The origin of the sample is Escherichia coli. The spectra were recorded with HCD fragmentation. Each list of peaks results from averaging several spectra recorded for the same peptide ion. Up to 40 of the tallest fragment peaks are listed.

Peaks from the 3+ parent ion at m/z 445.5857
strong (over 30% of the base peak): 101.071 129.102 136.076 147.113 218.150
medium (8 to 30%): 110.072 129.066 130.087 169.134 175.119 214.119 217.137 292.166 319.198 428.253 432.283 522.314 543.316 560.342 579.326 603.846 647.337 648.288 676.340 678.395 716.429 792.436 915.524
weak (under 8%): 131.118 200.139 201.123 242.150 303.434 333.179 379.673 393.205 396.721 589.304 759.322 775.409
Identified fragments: y1-18 (129.102); y2 (218.150); a2 (101.071); immonium Y (136.076); y1 (147.113); y5 (560.342); b2 (129.066); y9 (915.524); y1-17 (130.087); y5-17 (543.316); b7 (676.340); y11(2+) (603.846); y3 (319.198); y4 (432.283); int YK (292.166); y10(2+) (522.314); y7 (716.429); int QL (242.150); y2-17 (201.123); y2-18 (200.139); b8 (775.409)
Candidates:
1. GAYKAQGVQLTAK (very strong)
Modified residues: none | Calculated monoisotopic mass: 1333.7354 Da